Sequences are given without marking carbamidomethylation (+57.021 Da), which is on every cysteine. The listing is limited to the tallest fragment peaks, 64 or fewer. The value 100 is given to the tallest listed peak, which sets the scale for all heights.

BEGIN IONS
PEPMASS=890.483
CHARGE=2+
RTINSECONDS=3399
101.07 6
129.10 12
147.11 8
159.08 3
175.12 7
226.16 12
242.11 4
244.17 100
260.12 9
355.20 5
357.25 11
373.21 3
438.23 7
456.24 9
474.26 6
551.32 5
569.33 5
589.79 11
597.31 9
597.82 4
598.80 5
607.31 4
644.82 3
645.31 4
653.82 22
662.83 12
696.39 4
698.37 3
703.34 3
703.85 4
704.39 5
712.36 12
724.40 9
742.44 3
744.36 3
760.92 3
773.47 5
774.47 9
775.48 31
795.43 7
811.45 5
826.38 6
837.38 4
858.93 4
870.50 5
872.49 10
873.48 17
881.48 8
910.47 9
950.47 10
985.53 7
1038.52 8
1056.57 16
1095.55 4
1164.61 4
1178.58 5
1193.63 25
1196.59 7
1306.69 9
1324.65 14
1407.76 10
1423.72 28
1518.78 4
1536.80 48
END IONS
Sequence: SATITLHADQGTQVIPK
Confidence: high
Elemental formula: C77H130N22O26
Calculated mass: 1778.9527 Da
Intensity explained: 76%
Cleavages seen: 15 of 16
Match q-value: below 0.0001
Neutral mass: 1778.951 Da
Peak identities: 147.11 y1 | 244.17 y2 | 357.25 y3 | 742.44 y7 | 870.50 y8 | 985.53 y9 | 1056.57 y10 | 1193.63 y11 | 597.31 y11²⁺ | 1407.76 y13 | 704.39 y13²⁺ | 760.92 y14²⁺ | 811.45 y15²⁺ | 159.08 b2 | 260.12 b3 | 373.21 b4 | 474.26 b5 | 724.40 b7 | 795.43 b8 | 910.47 b9 | 1038.52 b10 | 1095.55 b11 | 1196.59 b12 | 598.80 b12²⁺ | 1324.65 b13 | 662.83 b13²⁺ | 1423.72 b14 | 712.36 b14²⁺ | 1536.80 b15 | 129.10 y1-H2O | 226.16 y2-H2O | 242.11 b3-H2O | 355.20 b4-H2O | 456.24 b5-H2O | 569.33 b6-H2O | 1178.58 b12-H2O | 589.79 b12-H2O²⁺ | 653.82 b13-H2O²⁺ | 703.85 b14-NH3²⁺ | 1518.78 b15-H2O | 881.48 parent-H2O²⁺ | 101.07 Imm-Q

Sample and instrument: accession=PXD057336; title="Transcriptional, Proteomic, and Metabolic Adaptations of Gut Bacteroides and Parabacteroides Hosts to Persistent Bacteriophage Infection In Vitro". Pellets and lyophilized supernatants were lysed in SDS/TEAB, reduced with DTT, alkylated with IAA and trypsin-digested on S-Trap columns. 1D nanoLC-MS/MS ran on a 75 cm C18 column with a 140 min gradient on an Orbitrap Exploris 480, top-15 DDA. Digestion was done with trypsin. Data were collected with HCD fragmentation on Orbitrap Exploris 480.